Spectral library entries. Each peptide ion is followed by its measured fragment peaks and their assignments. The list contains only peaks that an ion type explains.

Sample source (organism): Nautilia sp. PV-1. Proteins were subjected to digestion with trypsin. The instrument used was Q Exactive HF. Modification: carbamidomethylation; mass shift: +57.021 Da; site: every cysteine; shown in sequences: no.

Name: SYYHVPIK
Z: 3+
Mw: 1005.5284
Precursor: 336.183
mz_values: [110.071,129.102,130.086,136.075,147.112,169.134,179.128,183.149,197.128,209.139,211.144,223.107,237.134,251.102,260.196,273.134,297.191,299.138,301.129,310.210,327.132,339.238,357.249,378.722,400.197,447.270,456.317,460.253,464.192,523.229,551.225,563.259,593.376,756.436]
intensity_values: [327,266,359,860,475,14,45,268,34,135,123,999,166,40,131,147,293,139,463,12,11,29,580,179,308,46,260,30,186,61,62,51,97,38]
annotation: ["H immonium","y_1-H2O","y_1-NH3","Y immonium","y_1","internal VP-CO","y_3²⁺","internal PI-CO","internal VP","internal HV-CO","internal PI","a_2","internal HV","b_2","y_2","internal YH-CO","y_5²⁺","internal YY-CO","internal YH","internal VPI","internal YY","y_3-H2O","y_3","y_6²⁺","internal YHV","internal HVPI","y_4","y_7²⁺","internal YYH","a_4","b_4","internal YYHV","y_5","y_6"]
Assignment confidence: almost certain, 99%

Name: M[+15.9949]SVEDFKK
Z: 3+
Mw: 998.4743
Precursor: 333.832
mz_values: [102.055,120.081,129.102,130.086,147.113,159.113,169.097,187.108,201.123,203.128,211.641,227.066,229.118,235.074,245.076,257.197,258.182,269.155,275.207,276.171,312.499,324.671,328.155,383.210,391.200,422.276,514.213,520.239,537.303,648.333,666.344]
intensity_values: [193,651,821,285,594,361,493,91,63,85,999,33,27,30,82,76,59,34,267,137,32,572,27,56,25,190,26,60,167,146,296]
annotation: ["E immonium","F immonium","y_1-H2O","y_1-NH3","y_1","internal SV-CO","internal SV-H2O","internal SV","internal VE-CO","y_3-NH3²⁺","y_3²⁺","internal ED-H2O","internal VE","b_2","internal ED","y_2-H2O","y_2-NH3","y_4²⁺","y_2","internal FK","prec-CH4SO³⁺","y_5-H2O²⁺","prec-NH3³⁺","y_6²⁺","internal DFK","y_3","b_5-CH4SO","internal EDFK","y_4","y_5-H2O","y_5"]
Assignment confidence: almost certain, 99%

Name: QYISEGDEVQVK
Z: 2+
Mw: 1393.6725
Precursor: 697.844
mz_values: [129.102,130.086,136.075,147.113,199.071,201.123,217.082,228.134,246.181,264.134,274.118,275.103,292.129,356.228,357.212,374.239,387.202,388.184,405.212,473.308,475.217,602.349,688.836,774.398,903.437,904.362,972.456,990.471,1003.432,1103.556,1131.494]
intensity_values: [478,159,100,314,165,80,103,77,122,727,369,125,309,196,142,189,158,146,159,167,80,201,500,614,245,167,76,999,139,516,128]
annotation: ["y_1-H2O","y_1-NH3","Y immonium","y_1","internal SE-H2O","internal IS","internal SE","internal VQ","y_2","a_2","b_2-H2O","b_2-NH3","b_2","y_3-H2O","y_3-NH3","y_3","b_3-H2O","b_3-NH3","b_3","y_4","b_4-NH3","y_5","prec-H2O²⁺","y_7","y_8","b_8-H2O","y_9-H2O","y_9","b_9-H2O","y_10","b_10-H2O"]
Assignment confidence: almost certain, 99%